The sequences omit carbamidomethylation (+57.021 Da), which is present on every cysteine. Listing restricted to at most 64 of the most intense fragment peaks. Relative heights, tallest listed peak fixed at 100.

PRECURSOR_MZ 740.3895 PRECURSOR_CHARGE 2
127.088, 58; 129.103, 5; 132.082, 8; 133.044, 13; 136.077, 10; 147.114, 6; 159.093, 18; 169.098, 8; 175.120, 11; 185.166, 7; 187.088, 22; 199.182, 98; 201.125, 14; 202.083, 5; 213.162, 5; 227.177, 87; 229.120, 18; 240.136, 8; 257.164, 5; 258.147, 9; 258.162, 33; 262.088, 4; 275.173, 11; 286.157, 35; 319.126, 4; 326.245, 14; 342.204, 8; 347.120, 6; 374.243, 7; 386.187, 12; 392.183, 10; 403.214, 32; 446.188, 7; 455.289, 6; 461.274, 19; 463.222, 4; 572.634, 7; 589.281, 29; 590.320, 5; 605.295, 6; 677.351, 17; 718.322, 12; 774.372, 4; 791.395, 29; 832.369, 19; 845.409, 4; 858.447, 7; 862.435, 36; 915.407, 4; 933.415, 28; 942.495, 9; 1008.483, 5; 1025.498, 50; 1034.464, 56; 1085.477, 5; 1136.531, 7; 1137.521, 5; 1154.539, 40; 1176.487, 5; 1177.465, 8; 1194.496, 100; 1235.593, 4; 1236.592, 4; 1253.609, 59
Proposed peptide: IIVEYANSESVQK
ID confidence: confident, 99%
Modifications: none
Precursor error: +1.9 ppm
Bond coverage: 11 of 12
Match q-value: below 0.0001
Explained peaks:
mz,ion
129.103,y1-H2O
136.077,imm Y
147.114,y1
185.166,internal-IV-CO
199.182,a2
201.125,internal-VE-CO
202.083,internal-NS
213.162,internal-IV
227.177,b2
229.120,internal-VE
257.164,y2-H2O
258.147,y2-NH3
275.173,y2
326.245,b3
342.204,internal-IVE
374.243,y3
392.183,internal-VEY
455.289,b4
461.274,y4
463.222,internal-VEYA
590.320,y5
677.351,y6
774.372,y7-NH3
791.395,y7
845.409,y8-NH3
862.435,y8
1025.498,y9
1136.531,y10-H2O
1137.521,y10-NH3
1154.539,y10
1235.593,y11-H2O
1236.592,y11-NH3
1253.609,y11

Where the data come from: The protease here was trypsin. For these measurements the instrument was Orbitrap Exploris 480 and fragmentation was done by HCD.